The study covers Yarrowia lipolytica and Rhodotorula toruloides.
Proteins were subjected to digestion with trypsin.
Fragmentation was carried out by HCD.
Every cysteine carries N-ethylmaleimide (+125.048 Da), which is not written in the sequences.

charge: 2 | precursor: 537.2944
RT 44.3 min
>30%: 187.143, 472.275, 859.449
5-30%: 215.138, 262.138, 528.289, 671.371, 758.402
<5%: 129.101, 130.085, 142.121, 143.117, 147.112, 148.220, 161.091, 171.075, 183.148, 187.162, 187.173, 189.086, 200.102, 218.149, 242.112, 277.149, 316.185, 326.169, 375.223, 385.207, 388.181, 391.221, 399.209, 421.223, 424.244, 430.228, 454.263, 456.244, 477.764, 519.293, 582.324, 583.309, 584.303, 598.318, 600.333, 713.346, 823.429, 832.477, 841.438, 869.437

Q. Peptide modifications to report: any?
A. No reportable modification.

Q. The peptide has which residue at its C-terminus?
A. Residue: lysine (K).

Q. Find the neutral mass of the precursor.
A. 1072.574 Da = 2 × (m/z − 1.00728).

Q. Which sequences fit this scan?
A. TITSAQPLDK [0.99]

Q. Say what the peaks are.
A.
y1 +K 147.112
y2 +D 262.138
y3 +L 375.223
y4 +P 472.275
y5 +Q 600.333
y6 +A 671.371
y7 +S 758.402
y8 +T 859.449
y8++ 430.228
b2 +TI 215.138
b3 +T 316.185
y1-H2O 129.101
y1-NH3 130.085
y4-H2O 454.263
y5-H2O 582.324
y5-NH3 583.309
y8-H2O 841.438
y8-H2O++ 421.223
y9-H2O++ 477.764
b4-H2O 385.207
b5-H2O 456.244
b6-H2O 584.303
a2 187.143
precursor-H2O++ 528.289
int(TS-CO) 161.091
int(TS-H2O) 171.075
int(TS) 189.086
int(AQ) 200.102
int(PLD) 326.169
int(TSAQ) 388.181

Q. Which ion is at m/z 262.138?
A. The peak at m/z 262.138 comes from y2, that is, the last 2 residues (DK), charge 1+.